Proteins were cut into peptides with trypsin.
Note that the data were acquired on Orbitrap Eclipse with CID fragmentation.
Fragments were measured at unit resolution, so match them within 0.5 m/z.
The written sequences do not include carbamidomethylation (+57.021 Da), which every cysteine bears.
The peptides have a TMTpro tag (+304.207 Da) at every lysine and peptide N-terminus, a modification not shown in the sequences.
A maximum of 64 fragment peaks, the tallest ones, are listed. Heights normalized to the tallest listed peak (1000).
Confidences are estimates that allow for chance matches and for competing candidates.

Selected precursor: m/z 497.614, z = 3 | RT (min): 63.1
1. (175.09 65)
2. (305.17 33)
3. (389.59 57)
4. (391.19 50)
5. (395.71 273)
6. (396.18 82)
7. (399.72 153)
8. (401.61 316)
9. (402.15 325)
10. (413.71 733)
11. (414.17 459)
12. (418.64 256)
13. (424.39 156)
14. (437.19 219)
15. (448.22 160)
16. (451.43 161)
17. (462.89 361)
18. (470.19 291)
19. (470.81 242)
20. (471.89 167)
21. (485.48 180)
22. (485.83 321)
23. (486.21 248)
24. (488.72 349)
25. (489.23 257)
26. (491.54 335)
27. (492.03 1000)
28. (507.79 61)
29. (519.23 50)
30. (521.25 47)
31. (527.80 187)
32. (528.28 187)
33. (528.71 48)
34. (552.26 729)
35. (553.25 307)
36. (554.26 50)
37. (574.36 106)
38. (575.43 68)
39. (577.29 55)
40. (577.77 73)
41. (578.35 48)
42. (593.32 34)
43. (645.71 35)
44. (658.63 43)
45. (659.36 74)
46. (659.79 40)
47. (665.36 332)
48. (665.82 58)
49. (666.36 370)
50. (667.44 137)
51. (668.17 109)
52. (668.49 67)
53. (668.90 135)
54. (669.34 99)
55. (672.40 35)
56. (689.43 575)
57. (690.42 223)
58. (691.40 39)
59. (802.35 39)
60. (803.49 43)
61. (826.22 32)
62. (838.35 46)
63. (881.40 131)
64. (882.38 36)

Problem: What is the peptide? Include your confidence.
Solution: {"LGVDHIDVYR": 0.99}

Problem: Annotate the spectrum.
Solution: y1 = 175.09 | y6(2+) = 402.15 | b5(2+) = 413.71 | y3 = 437.19 | b6(2+) = 470.19 | precursor-18(3+) = 491.54 | b7(2+) = 527.80 | y4 = 552.26 | y4 M+1 = 553.25 | b3 = 574.36 | b8(2+) = 577.29 | y5 = 665.36 | b4 = 689.43 | b4 M+1 = 690.42 | y6 = 802.35